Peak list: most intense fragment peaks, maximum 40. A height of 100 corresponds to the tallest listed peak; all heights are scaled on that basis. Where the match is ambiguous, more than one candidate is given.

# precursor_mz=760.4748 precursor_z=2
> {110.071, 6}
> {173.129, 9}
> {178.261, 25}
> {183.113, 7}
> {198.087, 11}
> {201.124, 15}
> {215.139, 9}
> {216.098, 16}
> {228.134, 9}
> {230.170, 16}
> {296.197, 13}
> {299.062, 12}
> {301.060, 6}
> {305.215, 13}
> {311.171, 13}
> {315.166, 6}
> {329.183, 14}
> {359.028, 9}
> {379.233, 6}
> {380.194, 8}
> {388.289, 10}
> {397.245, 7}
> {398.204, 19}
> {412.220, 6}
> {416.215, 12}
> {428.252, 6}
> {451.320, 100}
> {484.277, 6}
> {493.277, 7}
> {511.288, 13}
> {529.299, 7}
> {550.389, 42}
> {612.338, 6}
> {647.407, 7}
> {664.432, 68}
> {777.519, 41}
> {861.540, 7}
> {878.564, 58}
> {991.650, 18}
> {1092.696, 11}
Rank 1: ISLNTLTLNVK[+304.2071] (confidence 0.99)
Molecular formula: C62[13C]7H123N15[15N]2O20
Calculated mass: 1518.9306 Da
Explained intensity: 78%
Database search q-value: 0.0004
Measured neutral mass: 1518.935 Da
Residues whose order the peaks leave open: I1-S2, L3-N4
Peak annotations:
> {110.071, 6} (unknown)
> {173.129, 9} (a2)
> {178.261, 25} (unknown)
> {183.113, 7} (b2-18)
> {198.087, 11} (internal NT-18)
> {201.124, 15} (b2)
> {215.139, 9} (internal TL)
> {216.098, 16} (internal NT)
> {228.134, 9} (internal LN)
> {230.170, 16} (unknown)
> {296.197, 13} (b3-18)
> {299.062, 12} (unknown)
> {301.060, 6} (unknown)
> {305.215, 13} (tag ion)
> {311.171, 13} (internal LNT-18)
> {315.166, 6} (internal SLN)
> {329.183, 14} (internal LNT)
> {359.028, 9} (unknown)
> {379.233, 6} (unknown)
> {380.194, 8} (unknown)
> {388.289, 10} (unknown)
> {397.245, 7} (unknown)
> {398.204, 19} (unknown)
> {412.220, 6} (unknown)
> {416.215, 12} (internal SLNT)
> {428.252, 6} (b4)
> {451.320, 100} (y1)
> {484.277, 6} (unknown)
> {493.277, 7} (unknown)
> {511.288, 13} (b5-18)
> {529.299, 7} (b5)
> {550.389, 42} (y2)
> {612.338, 6} (unknown)
> {647.407, 7} (y3-17)
> {664.432, 68} (y3)
> {777.519, 41} (y4)
> {861.540, 7} (y5-17)
> {878.564, 58} (y5)
> {991.650, 18} (y6)
> {1092.696, 11} (y7)

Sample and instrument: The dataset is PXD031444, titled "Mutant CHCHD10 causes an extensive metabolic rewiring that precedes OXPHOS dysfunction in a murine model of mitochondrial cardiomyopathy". The material is from Mus musculus. Experimental condition: material: heart. Proteins were digested with trypsin. Fragmentation: HCD; instrument: Orbitrap Fusion Lumos.